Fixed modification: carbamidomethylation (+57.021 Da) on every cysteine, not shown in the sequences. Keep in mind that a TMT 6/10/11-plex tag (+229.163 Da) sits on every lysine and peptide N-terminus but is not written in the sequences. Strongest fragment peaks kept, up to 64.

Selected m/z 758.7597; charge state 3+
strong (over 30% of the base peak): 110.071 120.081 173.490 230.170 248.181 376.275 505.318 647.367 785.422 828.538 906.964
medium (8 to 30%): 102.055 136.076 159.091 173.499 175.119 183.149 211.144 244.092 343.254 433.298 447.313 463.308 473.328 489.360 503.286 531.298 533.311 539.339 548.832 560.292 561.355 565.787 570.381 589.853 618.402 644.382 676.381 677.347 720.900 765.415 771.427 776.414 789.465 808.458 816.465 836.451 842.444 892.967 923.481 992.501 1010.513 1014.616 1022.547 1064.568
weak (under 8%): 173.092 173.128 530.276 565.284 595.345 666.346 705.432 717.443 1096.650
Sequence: GNEFVFSHLWPLIEK [very high, 99%]
Chemical formula: C104[13C]8H166N22[15N]2O26
Calculated mass: 2273.2614 Da
Precursor error: -1.8 ppm
Neutral mass: 2273.257 Da
Residues whose order the peaks leave open: G1-E3, H8-L9, P11-L12
Marked peaks: 376.275 -> y1 | 505.318 -> y2 | 618.402 -> y3 | 828.538 -> y5 | 1014.616 -> y6 | 530.276 -> b3 | 677.347 -> b4 | 776.414 -> b5 | 923.481 -> b6 | 1010.513 -> b7 | 992.501 -> b7-H2O | 565.284 -> b8-H2O^2 | 102.055 -> imm(E) | 110.071 -> imm(H) | 120.081 -> imm(F) | 159.091 -> imm(W) | 230.170 -> cleaved tag

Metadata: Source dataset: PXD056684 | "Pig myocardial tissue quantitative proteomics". Sample organism: Sus scrofa domesticus. Sample conditions: strain: Large White; material: myocardial tissue. The digestion used trypsin. Run on Orbitrap Fusion, fragmented with HCD.